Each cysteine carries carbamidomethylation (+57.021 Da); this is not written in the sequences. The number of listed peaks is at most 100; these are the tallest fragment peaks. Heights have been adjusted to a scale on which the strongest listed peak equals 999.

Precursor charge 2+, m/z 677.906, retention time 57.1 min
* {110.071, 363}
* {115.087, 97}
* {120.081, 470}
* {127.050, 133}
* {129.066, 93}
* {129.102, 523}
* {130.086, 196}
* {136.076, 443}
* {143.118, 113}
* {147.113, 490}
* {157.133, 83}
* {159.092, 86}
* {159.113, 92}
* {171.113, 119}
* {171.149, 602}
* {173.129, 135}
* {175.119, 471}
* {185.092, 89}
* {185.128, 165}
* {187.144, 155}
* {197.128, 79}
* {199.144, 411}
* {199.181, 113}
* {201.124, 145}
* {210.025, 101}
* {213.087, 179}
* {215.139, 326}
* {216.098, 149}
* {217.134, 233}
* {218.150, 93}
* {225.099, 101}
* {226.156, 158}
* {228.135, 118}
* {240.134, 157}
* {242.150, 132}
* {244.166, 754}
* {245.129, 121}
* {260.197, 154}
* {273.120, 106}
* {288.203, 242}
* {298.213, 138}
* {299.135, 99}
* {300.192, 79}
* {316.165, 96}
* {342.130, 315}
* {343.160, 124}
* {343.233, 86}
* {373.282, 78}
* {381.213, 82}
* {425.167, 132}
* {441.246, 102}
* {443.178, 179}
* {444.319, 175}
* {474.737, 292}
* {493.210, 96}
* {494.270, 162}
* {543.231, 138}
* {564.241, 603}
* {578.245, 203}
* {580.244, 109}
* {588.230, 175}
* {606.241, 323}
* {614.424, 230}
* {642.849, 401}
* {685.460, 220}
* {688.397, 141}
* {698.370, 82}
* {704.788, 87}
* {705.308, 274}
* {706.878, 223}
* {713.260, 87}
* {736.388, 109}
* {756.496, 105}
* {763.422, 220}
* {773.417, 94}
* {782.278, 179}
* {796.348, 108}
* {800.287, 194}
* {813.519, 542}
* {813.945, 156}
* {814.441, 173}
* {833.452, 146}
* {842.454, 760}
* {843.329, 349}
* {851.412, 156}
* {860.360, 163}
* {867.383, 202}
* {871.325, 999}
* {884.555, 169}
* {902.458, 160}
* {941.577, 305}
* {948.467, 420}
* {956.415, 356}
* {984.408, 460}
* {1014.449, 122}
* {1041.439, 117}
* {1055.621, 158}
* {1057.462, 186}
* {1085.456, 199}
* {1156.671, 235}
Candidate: VVTNGAGAAGIAIIK
Probability correct: 99%
Modifications: none | Molecular formula: C60H107N17O18 | Theoretical neutral mass: 1353.7980 Da | Matched intensity: 22% | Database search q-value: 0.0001 | Protein match: NAD-dependent malic enzyme (GQ588_06390, A0A857DG73) | Species: Dehalobacter restrictus | Precursor neutral mass: 1353.797 Da
Assignments: 129.102 is y1-H2O, 130.086 is y1-NH3, 147.113 is y1, 171.149 is a2, 199.144 is b2, 260.197 is y2, 300.192 is b3, 343.233 is y7^2+, 373.282 is y3, 444.319 is y4, 614.424 is y6, 685.460 is y7, 756.496 is y8, 813.519 is y9, 884.555 is y10, 941.577 is y11, 1055.621 is y12, 1156.671 is y13

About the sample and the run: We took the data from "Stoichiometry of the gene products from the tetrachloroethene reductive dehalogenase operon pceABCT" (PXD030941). The sample was obtained from Dehalobacter restrictus. Proteins were cut into peptides with trypsin. Instrument: Orbitrap Exploris 480, HCD.